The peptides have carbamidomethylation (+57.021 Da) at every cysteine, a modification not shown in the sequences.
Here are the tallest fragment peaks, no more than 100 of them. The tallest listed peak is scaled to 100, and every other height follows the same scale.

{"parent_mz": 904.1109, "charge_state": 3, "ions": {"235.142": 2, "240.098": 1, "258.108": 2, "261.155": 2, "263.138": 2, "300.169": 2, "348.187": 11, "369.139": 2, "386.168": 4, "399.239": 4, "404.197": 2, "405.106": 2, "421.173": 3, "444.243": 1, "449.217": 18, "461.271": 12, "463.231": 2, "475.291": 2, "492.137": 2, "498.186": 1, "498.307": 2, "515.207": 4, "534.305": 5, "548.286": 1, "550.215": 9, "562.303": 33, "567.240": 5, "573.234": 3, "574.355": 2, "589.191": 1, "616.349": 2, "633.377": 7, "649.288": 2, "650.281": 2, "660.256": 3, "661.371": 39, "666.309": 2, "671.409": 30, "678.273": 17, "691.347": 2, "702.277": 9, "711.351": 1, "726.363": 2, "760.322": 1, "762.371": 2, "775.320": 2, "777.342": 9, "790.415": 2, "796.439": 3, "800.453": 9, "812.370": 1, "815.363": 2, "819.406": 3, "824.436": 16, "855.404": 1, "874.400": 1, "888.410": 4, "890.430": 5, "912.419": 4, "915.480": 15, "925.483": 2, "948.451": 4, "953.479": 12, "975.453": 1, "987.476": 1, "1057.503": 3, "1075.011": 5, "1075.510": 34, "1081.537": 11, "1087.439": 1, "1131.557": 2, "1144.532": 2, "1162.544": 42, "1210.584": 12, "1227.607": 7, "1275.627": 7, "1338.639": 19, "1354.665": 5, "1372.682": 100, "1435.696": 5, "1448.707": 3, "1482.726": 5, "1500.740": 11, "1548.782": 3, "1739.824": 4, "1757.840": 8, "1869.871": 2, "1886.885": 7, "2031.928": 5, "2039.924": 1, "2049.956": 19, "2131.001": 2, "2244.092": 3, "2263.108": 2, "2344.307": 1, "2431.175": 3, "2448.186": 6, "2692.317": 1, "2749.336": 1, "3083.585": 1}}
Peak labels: y2 (261.16), y3 (348.19), y4 (461.27), y5 (574.36), y6 (671.41), y7 (800.45), y8 (915.48), y9 (1075.51), y10 (1162.54), y11 (1275.63), y12 (1372.68), y13 (1500.74), y15 (1757.84), y16 (1886.89), y17 (2049.96), y18 2+ (1075.01), y19 2+ (1131.56), y20 (2448.19), b2 (263.14), b3 (449.22), b4 (562.30), b5 (661.37), b6 (824.44), b7 (953.48), b8 (1081.54), b9 (1210.58), b10 (1338.64), b11 (1435.70), b12 (1548.78), b16 (2039.92), y4-NH3 (444.24), y9-H2O (1057.50), y10-H2O (1144.53), y12-H2O (1354.67), y13-H2O (1482.73), y15-H2O (1739.82), y16-NH3 (1869.87), y17-H2O (2031.93), y18-H2O (2131.00), y19-H2O (2244.09), a2 (235.14), a4 (534.31), a5 (633.38), a6 (796.44), a7 (925.48), int. EQ-H2O (240.10), int. EQ (258.11), int. WL (300.17), int. QEQ (386.17), int. VWL (399.24), int. CDE (405.11), int. YEQ (421.17), int. SCDE (492.14), int. VWLV (498.31), int. EQEQ (515.21), int. YEQE (550.22), int. PLSCD (573.23), int. PLSCDE (702.28)
Peptide call: YVWLVYEQEQPLSCDEPILSNK
Certainty: very strong, 99%
Other contenders: nothing close
PTMs: only the fixed ones; Molecular formula: C123H184N28O39S; Monoisotopic mass: 2709.2996 Da; Intensity explained: 84%; Bond coverage: 19 of 21; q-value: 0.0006; Observed mass: 2709.311 Da

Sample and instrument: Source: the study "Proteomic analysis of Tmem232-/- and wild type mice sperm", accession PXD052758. The sample comes from Mus musculus. Cleavage enzyme: trypsin. The data come from timsTOF Pro. Charge deconvolution was applied to those fragments whose charge was readable.